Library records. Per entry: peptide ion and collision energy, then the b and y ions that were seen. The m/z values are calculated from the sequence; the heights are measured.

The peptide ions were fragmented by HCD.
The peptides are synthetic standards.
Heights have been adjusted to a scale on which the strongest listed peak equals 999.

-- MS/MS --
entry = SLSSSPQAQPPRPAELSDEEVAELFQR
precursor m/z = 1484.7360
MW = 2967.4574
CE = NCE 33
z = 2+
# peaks
175.119	340 y1
450.246	161 y3
563.330	314 y4
862.478	225 y7
991.521	355 y8
1042.026	440 y18^2+
1120.563	999 y9
1236.633	176 b12
1435.706	235 y12
1533.766	170 b15
1848.909	473 b18

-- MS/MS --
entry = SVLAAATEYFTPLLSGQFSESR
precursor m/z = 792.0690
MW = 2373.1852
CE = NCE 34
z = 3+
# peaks
175.119	999 y1
187.108	278 b2
262.151	233 y2
300.192	197 b3
371.229	275 b4
810.374	301 y7
897.406	802 y8
906.457	235 b9
1010.490	240 y9
1123.574	162 y10
1220.627	652 y11
1321.675	159 y12

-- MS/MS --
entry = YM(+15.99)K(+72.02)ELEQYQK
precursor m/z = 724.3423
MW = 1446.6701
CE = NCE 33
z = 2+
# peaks
147.113	645 y1
275.171	213 y2
311.106	310 b2
438.235	284 y3
511.222	252 b3
566.293	238 y4
569.293	109 y8^2+
640.265	145 b4
642.811	68 y9^2+
695.336	281 y5
808.420	467 y6
882.391	49 b6
937.463	533 y7
1010.450	92 b7
1137.579	999 y8
1284.614	95 y9

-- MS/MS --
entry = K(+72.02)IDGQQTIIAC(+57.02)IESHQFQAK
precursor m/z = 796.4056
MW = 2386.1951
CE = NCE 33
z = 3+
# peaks
147.113	432 y1
218.150	488 y2
314.207	798 b2
346.208	141 y3
371.690	52 b6^2+
379.701	104 y6^2+
422.214	176 b7^2+
423.217	95 y7^2+
478.756	69 b8^2+
486.256	57 b4
487.738	53 y8^2+
493.277	344 y4
535.298	82 b9^2+
614.314	296 b5
621.336	510 y5
742.373	393 b6
758.394	525 y6
771.895	94 b13^2+
843.421	206 b7
845.426	704 y7
956.505	186 b8
974.469	999 y8
979.991	70 y17^2+
1087.553	603 y9

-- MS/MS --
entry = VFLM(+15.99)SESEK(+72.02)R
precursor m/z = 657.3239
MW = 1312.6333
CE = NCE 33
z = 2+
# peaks
175.119	287 y1
247.144	626 b2
360.228	159 b3
375.235	181 y2
477.713	56 y7^2+
504.278	58 y3
534.255	90 y8^2+
591.310	262 y4
720.352	270 y5
807.384	999 y6
954.420	529 y7
1067.504	331 y8

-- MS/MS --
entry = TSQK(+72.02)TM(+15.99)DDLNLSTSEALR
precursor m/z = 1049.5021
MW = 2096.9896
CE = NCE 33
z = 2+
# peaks
175.119	455 y1
288.203	124 y2
317.146	109 b3
359.240	242 y3
488.283	140 y4
517.262	251 b4
575.315	267 y5
676.362	487 y6
763.394	999 y7
876.479	429 y8
990.521	707 y9
1103.605	474 y10
1218.632	484 y11
1333.659	500 y12
1480.695	375 y13
1581.742	442 y14

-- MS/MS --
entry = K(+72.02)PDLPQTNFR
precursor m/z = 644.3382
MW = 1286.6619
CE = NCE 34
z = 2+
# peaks
175.119	999 y1
298.176	142 b2
381.698	57 y6^2+
413.203	278 b3
438.240	41 y7^2+
526.287	50 b4
537.278	53 y4
544.280	104 y9^2+
623.340	147 b5
751.398	171 b6
762.389	705 y6
875.473	181 y7
966.489	70 b8
990.500	244 y8
1087.553	354 y9